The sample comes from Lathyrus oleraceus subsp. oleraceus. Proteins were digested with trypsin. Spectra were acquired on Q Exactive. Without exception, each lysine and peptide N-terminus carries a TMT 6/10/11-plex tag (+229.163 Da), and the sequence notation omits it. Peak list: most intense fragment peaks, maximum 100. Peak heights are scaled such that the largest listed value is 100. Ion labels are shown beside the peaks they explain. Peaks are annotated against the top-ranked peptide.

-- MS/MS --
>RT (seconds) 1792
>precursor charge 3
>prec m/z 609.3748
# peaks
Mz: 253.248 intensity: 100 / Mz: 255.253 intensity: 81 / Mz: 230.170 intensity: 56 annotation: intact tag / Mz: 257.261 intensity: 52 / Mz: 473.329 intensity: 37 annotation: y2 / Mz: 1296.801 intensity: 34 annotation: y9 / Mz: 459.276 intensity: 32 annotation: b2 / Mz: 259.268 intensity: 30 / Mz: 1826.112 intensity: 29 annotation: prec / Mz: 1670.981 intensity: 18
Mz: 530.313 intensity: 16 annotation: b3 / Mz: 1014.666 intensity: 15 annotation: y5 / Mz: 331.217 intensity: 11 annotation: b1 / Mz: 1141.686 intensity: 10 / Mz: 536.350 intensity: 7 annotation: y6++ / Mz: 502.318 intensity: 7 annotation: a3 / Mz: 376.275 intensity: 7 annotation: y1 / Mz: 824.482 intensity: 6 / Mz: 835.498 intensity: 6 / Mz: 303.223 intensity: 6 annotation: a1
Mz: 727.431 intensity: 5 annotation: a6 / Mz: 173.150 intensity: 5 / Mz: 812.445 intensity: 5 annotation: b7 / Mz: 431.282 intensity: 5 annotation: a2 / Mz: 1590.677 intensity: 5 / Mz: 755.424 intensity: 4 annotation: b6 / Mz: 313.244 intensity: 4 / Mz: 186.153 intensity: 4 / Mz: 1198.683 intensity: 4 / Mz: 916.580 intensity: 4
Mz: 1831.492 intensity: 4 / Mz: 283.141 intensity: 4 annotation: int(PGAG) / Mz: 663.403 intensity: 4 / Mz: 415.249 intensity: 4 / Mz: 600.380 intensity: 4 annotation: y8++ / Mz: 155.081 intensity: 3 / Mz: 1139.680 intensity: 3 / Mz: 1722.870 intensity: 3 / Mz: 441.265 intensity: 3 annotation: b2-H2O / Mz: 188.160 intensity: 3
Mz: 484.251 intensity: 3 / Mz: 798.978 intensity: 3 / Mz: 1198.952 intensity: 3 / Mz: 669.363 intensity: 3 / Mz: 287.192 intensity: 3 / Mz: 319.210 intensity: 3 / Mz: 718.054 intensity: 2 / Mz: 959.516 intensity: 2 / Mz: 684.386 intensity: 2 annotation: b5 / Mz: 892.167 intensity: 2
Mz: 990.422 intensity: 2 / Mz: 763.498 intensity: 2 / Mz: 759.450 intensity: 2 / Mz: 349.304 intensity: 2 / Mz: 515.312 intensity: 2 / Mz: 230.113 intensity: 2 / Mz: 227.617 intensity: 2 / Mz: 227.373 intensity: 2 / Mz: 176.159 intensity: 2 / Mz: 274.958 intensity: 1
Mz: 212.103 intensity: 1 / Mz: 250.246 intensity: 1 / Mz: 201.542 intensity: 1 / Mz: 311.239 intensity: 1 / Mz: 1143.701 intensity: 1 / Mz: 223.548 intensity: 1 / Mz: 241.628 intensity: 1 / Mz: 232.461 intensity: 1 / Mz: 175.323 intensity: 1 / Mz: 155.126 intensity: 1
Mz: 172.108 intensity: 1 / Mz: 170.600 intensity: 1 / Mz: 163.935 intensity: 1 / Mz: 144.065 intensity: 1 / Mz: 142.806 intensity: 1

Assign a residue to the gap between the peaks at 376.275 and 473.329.
Spacing 97.054 -> proline (P), residue mass 97.053.

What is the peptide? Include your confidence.
TQAPGAGPSKPK
Confidence: confident